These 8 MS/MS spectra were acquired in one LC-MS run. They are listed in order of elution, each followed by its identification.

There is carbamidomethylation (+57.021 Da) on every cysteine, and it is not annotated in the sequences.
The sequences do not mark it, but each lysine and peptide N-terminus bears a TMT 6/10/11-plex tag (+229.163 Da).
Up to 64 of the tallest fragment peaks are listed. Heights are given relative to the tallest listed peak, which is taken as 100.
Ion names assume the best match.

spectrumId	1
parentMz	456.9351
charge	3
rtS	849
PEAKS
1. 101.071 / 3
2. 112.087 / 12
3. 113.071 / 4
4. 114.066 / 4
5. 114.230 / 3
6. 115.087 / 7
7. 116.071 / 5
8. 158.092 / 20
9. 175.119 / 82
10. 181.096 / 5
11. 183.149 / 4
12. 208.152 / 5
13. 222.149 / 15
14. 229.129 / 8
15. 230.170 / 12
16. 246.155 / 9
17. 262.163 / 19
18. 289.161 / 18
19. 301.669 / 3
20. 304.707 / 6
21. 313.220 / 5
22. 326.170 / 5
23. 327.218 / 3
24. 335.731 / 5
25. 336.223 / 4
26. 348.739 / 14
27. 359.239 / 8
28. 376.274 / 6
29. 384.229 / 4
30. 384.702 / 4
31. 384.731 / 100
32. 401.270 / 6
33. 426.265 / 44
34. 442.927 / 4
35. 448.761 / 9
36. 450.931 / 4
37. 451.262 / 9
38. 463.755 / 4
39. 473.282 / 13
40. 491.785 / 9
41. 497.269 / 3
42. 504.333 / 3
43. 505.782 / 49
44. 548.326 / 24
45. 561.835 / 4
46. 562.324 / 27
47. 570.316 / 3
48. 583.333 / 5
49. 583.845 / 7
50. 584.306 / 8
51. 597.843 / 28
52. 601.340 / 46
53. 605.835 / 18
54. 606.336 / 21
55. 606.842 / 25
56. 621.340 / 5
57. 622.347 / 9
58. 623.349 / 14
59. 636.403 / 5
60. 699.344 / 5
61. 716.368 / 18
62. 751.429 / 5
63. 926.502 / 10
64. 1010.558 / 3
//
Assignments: [(175.119, "y1+"), (246.155, "y2+"), (359.239, "y3+"), (473.282, "y4+"), (601.340, "y5+"), (716.368, "y6+"), (926.502, "y8+"), (463.755, "y8++"), (222.149, "b2++"), (327.218, "b4++"), (384.731, "b5++"), (448.761, "b6++"), (1010.558, "b7+"), (505.782, "b7++"), (562.324, "b8++"), (597.843, "b9++"), (158.092, "y1-NH3+"), (229.129, "y2-NH3+"), (699.344, "y6-NH3+"), (426.265, "b2-NH3+"), (262.163, "b3-NH3++"), (636.403, "b4-NH3+"), (751.429, "b5-NH3+"), (497.269, "b7-NH3++"), (450.931, "parent-H2O+++"), (451.262, "parent-NH3+++"), (326.170, "internal-PLD"), (101.071, "imm Q"), (112.087, "imm R-NH3"), (230.170, "cleaved tag")]
Best hit: GRPLDQNLAR - 0.99
PTMs: only the fixed ones
Precursor error: -0.1 ppm
Source protein: tRNA (guanine-N(1)-)-methyltransferase (trmD, A0ABX6NHV9)
Protein's organism: Oceanidesulfovibrio marinus
Precursor neutral mass: 1367.783 Da

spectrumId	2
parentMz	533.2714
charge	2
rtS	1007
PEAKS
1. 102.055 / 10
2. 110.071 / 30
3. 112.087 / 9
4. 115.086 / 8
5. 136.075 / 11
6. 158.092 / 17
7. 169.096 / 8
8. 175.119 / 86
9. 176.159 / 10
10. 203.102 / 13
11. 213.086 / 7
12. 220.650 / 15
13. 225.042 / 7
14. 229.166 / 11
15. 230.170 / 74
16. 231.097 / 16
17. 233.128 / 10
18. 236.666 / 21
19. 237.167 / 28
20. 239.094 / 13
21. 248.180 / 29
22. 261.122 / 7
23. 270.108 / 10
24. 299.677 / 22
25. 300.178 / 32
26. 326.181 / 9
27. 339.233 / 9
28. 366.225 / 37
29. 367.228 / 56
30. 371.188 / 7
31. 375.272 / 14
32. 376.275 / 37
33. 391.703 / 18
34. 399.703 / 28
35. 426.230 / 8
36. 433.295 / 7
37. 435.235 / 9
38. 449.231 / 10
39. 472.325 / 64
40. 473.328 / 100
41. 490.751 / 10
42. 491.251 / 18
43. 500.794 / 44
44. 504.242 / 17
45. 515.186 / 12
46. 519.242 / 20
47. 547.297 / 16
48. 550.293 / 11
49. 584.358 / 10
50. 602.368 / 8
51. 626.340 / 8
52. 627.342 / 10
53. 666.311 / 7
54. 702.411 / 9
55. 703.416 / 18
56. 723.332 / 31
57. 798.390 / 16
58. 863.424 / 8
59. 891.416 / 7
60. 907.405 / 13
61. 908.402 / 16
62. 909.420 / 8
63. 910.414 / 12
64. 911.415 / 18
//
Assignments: [(175.119, "y1+"), (547.297, "y5+"), (519.242, "b2+"), (666.311, "b3+"), (723.332, "b4+"), (891.416, "b6+"), (158.092, "y1-NH3+"), (326.181, "y3-NH3+"), (491.251, "a2+"), (863.424, "a6+"), (102.055, "imm E"), (112.087, "imm R-NH3"), (230.170, "cleaved tag")]
Best hit: CEFGPAR - 0.95
PTMs: only the fixed ones
Precursor error: +0.6 ppm
Precursor neutral mass: 1064.528 Da

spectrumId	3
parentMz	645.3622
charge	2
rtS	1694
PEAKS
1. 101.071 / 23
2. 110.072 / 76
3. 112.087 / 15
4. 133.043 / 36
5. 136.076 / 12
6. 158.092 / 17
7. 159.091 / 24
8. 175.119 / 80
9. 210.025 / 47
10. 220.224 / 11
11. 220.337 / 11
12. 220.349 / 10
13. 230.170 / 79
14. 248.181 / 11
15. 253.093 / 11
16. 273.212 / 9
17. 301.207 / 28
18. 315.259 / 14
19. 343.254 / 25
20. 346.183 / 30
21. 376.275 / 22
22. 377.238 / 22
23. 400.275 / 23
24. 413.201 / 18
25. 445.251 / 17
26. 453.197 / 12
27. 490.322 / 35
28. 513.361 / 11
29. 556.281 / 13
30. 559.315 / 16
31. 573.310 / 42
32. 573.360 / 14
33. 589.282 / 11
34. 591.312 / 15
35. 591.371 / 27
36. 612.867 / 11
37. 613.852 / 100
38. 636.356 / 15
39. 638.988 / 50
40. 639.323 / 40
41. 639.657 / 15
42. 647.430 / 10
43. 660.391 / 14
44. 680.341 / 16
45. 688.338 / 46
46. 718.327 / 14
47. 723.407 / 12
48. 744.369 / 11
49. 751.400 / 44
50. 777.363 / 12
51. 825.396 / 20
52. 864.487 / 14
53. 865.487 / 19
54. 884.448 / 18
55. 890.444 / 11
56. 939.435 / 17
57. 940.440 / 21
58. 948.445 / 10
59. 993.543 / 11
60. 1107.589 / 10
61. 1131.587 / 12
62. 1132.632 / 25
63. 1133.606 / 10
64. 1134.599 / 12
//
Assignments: [(175.119, "y1+"), (777.363, "y7+"), (890.444, "y8+"), (301.207, "b1+"), (400.275, "b2+"), (513.361, "b3+"), (158.092, "y1-NH3+"), (273.212, "a1+"), (636.356, "parent-H2O++"), (101.071, "imm Q"), (112.087, "imm R-NH3"), (159.091, "imm W"), (230.170, "cleaved tag")]
Best hit: AVLGGQSWSR - 0.90
PTMs: only the fixed ones
Precursor error: +0.6 ppm
Precursor neutral mass: 1288.710 Da
Probably mixed in: FITCIQNHDQVGNR (3+), giving y3+ 346.183, y4+ 445.251, b2+ 490.322, y5+ 573.310, b3+ 591.371, y6+ 688.338, b4+ 751.400, y7+ 825.396, b5+ 864.487, y8+ 939.435

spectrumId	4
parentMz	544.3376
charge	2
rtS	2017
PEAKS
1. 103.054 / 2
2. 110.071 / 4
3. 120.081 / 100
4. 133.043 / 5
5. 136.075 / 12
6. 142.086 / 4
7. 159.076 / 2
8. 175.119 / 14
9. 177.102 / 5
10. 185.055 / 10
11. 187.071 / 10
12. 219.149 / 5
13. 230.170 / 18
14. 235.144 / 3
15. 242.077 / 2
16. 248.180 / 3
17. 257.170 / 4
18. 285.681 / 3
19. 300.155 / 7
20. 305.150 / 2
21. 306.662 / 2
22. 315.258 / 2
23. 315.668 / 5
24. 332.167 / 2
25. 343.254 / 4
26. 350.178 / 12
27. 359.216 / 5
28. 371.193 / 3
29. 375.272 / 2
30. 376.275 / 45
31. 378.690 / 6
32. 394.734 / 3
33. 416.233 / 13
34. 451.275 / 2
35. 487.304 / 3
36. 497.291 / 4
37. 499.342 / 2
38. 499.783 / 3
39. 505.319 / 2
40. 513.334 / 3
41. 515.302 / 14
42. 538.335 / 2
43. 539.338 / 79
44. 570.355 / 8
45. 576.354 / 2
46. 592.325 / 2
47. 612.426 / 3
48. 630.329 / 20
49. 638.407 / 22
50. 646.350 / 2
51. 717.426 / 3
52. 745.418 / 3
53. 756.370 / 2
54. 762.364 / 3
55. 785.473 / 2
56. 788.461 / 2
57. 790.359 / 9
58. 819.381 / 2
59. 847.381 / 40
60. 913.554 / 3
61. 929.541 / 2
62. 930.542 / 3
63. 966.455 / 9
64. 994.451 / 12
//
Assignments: [(175.119, "y1+"), (646.350, "y6+"), (745.418, "y7+"), (343.254, "b1+"), (499.342, "b3+"), (612.426, "b4+"), (913.554, "b7+"), (315.258, "a1+"), (230.170, "cleaved tag")]
Best hit: LVGIVSDR - 0.90
PTMs: only the fixed ones
Precursor error: +0.6 ppm
Source protein: CBS domain-containing protein (DQK91_10005, A0A6P1ZHV5)
Protein's organism: Oceanidesulfovibrio marinus
Precursor neutral mass: 1086.661 Da

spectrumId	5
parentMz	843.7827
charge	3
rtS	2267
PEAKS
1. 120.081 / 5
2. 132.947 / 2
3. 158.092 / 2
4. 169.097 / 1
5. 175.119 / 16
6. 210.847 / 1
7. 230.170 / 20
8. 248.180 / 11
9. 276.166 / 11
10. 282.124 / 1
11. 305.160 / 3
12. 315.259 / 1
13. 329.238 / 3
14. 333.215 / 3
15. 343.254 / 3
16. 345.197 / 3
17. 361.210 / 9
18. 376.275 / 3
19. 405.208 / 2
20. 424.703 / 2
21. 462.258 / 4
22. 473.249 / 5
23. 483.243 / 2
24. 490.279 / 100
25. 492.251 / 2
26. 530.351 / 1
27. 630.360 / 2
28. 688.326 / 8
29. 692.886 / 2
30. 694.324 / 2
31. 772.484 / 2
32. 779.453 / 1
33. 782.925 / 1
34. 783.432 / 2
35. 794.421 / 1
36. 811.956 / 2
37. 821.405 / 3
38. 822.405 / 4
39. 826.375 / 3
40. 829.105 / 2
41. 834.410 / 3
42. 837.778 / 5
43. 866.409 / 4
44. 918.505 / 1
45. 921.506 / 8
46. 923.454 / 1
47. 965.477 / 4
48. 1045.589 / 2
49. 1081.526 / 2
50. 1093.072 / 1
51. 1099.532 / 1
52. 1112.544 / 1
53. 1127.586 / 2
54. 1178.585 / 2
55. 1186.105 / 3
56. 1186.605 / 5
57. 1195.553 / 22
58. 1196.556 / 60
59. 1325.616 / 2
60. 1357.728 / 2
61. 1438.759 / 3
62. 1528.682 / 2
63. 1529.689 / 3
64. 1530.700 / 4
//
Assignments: [(175.119, "y1+"), (276.166, "y2+"), (405.208, "y3+"), (688.326, "y6+"), (1045.589, "y7+"), (630.360, "y9++"), (782.925, "y12++"), (918.505, "y15++"), (1093.072, "y18++"), (345.197, "b1+"), (694.324, "b4+"), (866.409, "b6+"), (965.477, "b7+"), (1112.544, "b8+"), (921.506, "b13++"), (1127.586, "b17++"), (158.092, "y1-NH3+"), (837.778, "parent-H2O+++"), (120.081, "imm F"), (230.170, "cleaved tag"), (783.432, "y12++ iso1")]
Best hit: DGYETAVFSATIKPGEETR - 0.99
PTMs: only the fixed ones
Precursor error: +3.9 ppm
Precursor neutral mass: 2528.326 Da

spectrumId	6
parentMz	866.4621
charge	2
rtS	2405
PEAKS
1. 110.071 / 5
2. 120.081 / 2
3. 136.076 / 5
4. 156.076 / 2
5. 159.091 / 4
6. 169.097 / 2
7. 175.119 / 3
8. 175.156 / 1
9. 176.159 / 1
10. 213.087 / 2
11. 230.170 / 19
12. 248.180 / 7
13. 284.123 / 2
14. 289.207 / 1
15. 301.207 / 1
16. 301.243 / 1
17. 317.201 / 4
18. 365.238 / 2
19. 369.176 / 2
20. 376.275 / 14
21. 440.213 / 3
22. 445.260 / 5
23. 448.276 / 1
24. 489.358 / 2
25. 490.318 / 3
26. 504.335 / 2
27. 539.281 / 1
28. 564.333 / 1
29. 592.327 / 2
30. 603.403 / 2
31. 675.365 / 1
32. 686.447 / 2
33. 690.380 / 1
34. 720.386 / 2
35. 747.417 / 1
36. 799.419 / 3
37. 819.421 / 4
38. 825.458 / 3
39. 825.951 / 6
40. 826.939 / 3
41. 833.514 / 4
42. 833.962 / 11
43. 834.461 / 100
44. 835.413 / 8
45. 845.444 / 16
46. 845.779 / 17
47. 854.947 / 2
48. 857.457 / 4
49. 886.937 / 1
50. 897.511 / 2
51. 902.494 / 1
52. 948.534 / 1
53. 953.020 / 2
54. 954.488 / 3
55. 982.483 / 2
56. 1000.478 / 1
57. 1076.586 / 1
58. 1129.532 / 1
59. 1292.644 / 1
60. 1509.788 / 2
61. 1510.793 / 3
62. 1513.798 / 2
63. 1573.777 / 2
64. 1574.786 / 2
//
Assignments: [(376.275, "y1+"), (490.318, "y2+"), (603.403, "y3+"), (897.511, "y5+"), (317.201, "b1+"), (445.260, "b2+"), (592.327, "b3+"), (720.386, "b4+"), (835.413, "b5+"), (982.483, "b6+"), (948.534, "y6-CH4SO+"), (1076.586, "y7-CH4SO+"), (1292.644, "b9-CH4SO+"), (289.207, "a1+"), (564.333, "a3+"), (954.488, "a6+"), (834.461, "parent-CH4SO++"), (857.457, "parent-H2O++"), (120.081, "imm F"), (230.170, "cleaved tag")]
Best hit: SQFQDFM[+15.9949]LNK - 0.99
PTMs: oxidation on M7
Precursor error: +1.7 ppm
Precursor neutral mass: 1730.910 Da

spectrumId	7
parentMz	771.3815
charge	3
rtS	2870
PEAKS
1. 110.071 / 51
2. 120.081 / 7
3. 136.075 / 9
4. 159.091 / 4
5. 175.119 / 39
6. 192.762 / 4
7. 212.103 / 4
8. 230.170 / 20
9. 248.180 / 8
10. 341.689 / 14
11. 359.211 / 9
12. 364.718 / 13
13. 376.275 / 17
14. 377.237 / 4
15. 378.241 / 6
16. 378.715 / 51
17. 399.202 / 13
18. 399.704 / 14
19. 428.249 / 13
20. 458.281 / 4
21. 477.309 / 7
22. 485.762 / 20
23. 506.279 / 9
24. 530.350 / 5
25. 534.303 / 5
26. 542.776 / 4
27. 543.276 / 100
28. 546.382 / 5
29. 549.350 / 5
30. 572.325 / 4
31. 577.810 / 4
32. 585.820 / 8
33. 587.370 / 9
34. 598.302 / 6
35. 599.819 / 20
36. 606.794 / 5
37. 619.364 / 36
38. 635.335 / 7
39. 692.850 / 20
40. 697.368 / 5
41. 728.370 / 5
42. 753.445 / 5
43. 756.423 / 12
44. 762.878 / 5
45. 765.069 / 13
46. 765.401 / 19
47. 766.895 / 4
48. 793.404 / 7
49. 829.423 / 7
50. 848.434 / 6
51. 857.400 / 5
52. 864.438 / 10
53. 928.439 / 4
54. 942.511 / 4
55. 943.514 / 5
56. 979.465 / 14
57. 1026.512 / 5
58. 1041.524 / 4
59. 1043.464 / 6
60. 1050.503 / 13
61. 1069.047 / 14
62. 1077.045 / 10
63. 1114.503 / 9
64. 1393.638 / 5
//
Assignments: [(175.119, "y1+"), (598.302, "y4+"), (697.368, "y5+"), (857.400, "y6+"), (928.439, "y7+"), (1043.464, "y8+"), (1114.503, "y9+"), (359.211, "b1+"), (506.279, "b2+"), (619.364, "b3+"), (756.423, "b4+"), (378.715, "b4++"), (428.249, "b5++"), (485.762, "b6++"), (543.276, "b7++"), (599.819, "b8++"), (635.335, "b9++"), (692.850, "b10++"), (728.370, "b11++"), (534.303, "y4-CH4SO+"), (793.404, "y6-CH4SO+"), (864.438, "y7-CH4SO+"), (979.465, "y8-CH4SO+"), (1050.503, "y9-CH4SO+"), (1393.638, "y12-CH4SO+"), (110.071, "imm H"), (120.081, "imm F"), (136.075, "imm Y"), (230.170, "cleaved tag")]
Best hit: EFLHVDDLADACVYLM[+15.9949]R - 0.99
PTMs: oxidation on M16
Precursor error: +2.0 ppm
Source protein: GDP-L-fucose synthase (fcl, A0A6P1ZLX3)
Protein's organism: Oceanidesulfovibrio marinus
Precursor neutral mass: 2311.123 Da

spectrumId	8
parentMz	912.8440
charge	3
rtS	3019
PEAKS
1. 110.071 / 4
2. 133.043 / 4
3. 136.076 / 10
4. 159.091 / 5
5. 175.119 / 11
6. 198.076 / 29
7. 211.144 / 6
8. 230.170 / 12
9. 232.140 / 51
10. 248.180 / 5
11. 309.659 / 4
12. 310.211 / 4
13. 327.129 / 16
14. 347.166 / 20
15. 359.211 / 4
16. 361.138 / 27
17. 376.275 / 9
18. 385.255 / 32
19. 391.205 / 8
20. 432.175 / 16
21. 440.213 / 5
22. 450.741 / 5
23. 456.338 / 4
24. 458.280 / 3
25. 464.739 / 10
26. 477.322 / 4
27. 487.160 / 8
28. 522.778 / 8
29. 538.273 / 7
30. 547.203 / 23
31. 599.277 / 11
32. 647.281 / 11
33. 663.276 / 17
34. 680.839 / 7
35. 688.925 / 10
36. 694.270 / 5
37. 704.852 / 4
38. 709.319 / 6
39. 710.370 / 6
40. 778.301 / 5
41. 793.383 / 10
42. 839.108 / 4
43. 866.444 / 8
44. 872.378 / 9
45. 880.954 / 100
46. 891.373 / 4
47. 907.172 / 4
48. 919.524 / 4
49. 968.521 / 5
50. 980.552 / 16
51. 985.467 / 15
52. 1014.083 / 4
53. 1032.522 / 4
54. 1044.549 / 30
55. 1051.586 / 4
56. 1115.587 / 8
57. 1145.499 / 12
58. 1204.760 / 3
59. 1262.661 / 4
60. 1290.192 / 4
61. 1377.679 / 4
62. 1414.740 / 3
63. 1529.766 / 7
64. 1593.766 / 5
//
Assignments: [(175.119, "y1+"), (385.255, "y3+"), (1204.760, "y8+"), (688.925, "y10++"), (1014.083, "y16++"), (359.211, "b1+"), (458.280, "b2+"), (710.370, "b4+"), (391.205, "b5++"), (464.739, "b6++"), (538.273, "b7++"), (680.839, "b10++"), (907.172, "parent-NH3+++"), (110.071, "imm H"), (136.076, "imm Y"), (230.170, "cleaved tag")]
Best hit: EVHDAFFLGDATSYIVKPLR - 0.99
PTMs: only the fixed ones
Precursor error: +1.8 ppm
Source protein: Response regulator (DQK91_12700, A0A6P1ZI66)
Protein's organism: Oceanidesulfovibrio marinus
Precursor neutral mass: 2735.510 Da

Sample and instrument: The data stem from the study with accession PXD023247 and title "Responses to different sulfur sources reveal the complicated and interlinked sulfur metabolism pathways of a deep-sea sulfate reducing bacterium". Taxonomy: Oceanidesulfovibrio marinus. Recorded for this sample: run type: fraction series; strain: CS1; material: cells. enzyme=trypsin. Instrument used: Q Exactive Plus. Fragmentation used: HCD.